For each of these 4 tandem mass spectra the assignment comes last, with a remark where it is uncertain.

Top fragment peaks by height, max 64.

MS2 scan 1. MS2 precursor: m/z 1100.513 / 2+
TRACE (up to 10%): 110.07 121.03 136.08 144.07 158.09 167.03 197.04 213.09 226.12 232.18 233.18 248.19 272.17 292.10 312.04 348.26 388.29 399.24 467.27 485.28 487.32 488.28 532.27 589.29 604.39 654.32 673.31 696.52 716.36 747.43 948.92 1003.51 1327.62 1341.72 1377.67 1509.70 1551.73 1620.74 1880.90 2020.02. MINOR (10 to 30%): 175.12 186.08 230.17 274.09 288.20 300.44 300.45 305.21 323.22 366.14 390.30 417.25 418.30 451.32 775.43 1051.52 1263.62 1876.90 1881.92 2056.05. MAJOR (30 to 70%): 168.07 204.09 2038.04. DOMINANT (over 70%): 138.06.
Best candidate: (+304.21)-IS(+79.97)SSNPYSTVTM(+15.99)DELR
Confidence: 60%
Alternative assignments: (+304.21)-ISS(+79.97)SNPYSTVTM(+15.99)DELR - 20%; (+304.21)-ISSS(+79.97)NPYSTVTM(+15.99)DELR - 5%
The site of the modification is ambiguous.
Explained peaks, assuming the first:
intact tag	305.21
y(1)	175.12
y(11)-CH4SO	1263.62
y(3)	417.25
b(5)-H3PO4	775.43
b(1)	418.30
y(2)	288.20
precursor-H3PO4++	1051.52
a(1)	390.30
imm Y	136.08
y(6)-CH4SO	716.36
b(2)-H3PO4	487.32
y(11)	1327.62
y(14)-CH4SO	1551.73
y(12)-CH4SO	1377.67
y(9)-CH4SO	1003.51
y(3)-H2O	399.24
y(4)	532.27
b(3)-H2O	654.32
y(1)-NH3	158.09

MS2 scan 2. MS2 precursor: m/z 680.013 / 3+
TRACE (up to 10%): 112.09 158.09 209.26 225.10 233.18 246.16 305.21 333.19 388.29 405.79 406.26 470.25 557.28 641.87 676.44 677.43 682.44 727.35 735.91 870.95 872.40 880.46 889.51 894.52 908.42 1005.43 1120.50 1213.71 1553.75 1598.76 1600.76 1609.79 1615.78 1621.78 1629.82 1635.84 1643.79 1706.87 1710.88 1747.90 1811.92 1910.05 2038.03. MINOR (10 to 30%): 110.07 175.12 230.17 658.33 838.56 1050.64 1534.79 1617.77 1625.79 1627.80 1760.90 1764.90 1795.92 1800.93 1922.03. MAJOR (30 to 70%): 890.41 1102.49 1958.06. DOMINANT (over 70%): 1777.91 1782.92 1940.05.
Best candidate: (+304.21)-TK(+304.21)PDYS(+79.97)TSHSAR
Confidence: 99%
Alternative assignments: none close
Stretches of unproven order: P3-D4
Explained peaks:
y(8)-H3PO4	890.41
y(10)-H3PO4	1102.49
b(4)	1050.64
y(1)	175.12
b(2)	838.56
y(6)	658.33
imm H	110.07
y(11)-H3PO4	1534.79
b(1)	406.26
intact tag	305.21
y(4)	470.25
y(3)	333.19
y(2)	246.16
b(6)-H3PO4++	641.87
y(7)-H3PO4	727.35
y(1)-NH3	158.09
precursor	2038.03
y(5)	557.28
y(9)-H3PO4	1005.43
b(8)-H3PO4++	735.91
imm R-NH3	112.09
b(5)	1213.71

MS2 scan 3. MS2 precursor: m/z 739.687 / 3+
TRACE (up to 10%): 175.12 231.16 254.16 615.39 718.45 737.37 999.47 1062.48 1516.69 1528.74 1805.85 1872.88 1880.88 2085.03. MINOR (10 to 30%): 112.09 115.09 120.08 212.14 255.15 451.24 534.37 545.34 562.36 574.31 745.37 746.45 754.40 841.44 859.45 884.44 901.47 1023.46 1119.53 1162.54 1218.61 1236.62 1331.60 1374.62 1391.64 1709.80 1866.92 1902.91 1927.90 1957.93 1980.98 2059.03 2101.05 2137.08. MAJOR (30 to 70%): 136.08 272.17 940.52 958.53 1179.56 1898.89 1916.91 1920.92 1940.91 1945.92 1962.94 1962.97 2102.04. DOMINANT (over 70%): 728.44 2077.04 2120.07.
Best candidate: (+304.21)-RTPS(+79.97)PDYDFYYRPR
Confidence: 99%
Alternative assignments: none close
Stretches of unproven order: P3-S4, P5-D6, Y7-D8, Y10-R12
Explained peaks:
b(4)-H3PO4	728.44
y(8)	1179.56
imm Y	136.08
b(6)-H3PO4	940.52
y(2)	272.17
b(8)-H3PO4	1218.61
y(6)	901.47
y(6)++	451.24
y(6)-NH3	884.44
y(10)	1391.64
y(8)-NH3	1162.54
b(2)-NH3	545.34
y(10)-NH3	1374.62
imm R-NH3	112.09
imm F	120.08
a(2)	534.37
y(2)-NH3	255.15
b(2)	562.36
y(4)-NH3	574.31
y(5)	754.40
y(5)-NH3	737.37
y(1)	175.12
b(1)++	231.16
y(7)-NH3	999.47
y(2)-H2O	254.16
b(10)-H3PO4	1528.74

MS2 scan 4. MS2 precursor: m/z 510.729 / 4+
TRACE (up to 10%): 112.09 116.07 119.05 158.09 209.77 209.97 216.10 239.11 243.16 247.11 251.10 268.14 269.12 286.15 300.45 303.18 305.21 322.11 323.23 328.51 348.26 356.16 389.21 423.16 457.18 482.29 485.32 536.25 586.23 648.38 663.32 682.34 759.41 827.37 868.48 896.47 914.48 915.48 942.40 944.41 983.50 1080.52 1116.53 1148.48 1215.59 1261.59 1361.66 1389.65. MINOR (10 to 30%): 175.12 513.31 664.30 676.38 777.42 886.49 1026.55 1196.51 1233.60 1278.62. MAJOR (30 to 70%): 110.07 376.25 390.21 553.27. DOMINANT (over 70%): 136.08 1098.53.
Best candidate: (+304.21)-AHYTHS(+79.97)DYQYSQR
Confidence: 99%
Alternative assignments: none close
Stretches of unproven order: S6-D7, Y8-Q9
Explained peaks:
b(7)-H3PO4	1098.53
imm Y	136.08
imm H	110.07
y(4)	553.27
y(3)	390.21
b(1)	376.25
b(2)	513.31
y(5)-NH3	664.30
y(1)	175.12
b(7)	1196.51
a(5)	886.49
b(3)	676.38
b(4)	777.42
y(2)-NH3	286.15
b(6)-H3PO4	983.50
a(1)	348.26
b(8)-H3PO4	1261.59
int. TH	239.11
y(2)	303.18
b(4)-H2O	759.41
int. SQ	216.10
y(1)-NH3	158.09
y(5)-H2O	663.32
a(3)	648.38
a(2)	485.32
intact tag	305.21
imm R-NH3	112.09
y(4)-NH3	536.25
b(5) isotope	915.48
y(6)-NH3	827.37
b(9)-H3PO4	1389.65
b(5)	914.48
b(5)-H2O	896.47
y(7)-NH3	942.40
b(4)++	389.21

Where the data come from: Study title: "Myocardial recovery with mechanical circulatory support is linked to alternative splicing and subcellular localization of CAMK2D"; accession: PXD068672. Sample from Homo sapiens. Proteins were digested with trypsin. Run on Q Exactive HF-X. Peaks come from MaxQuant's processed lists, in which most multiply charged fragments are given as 1+.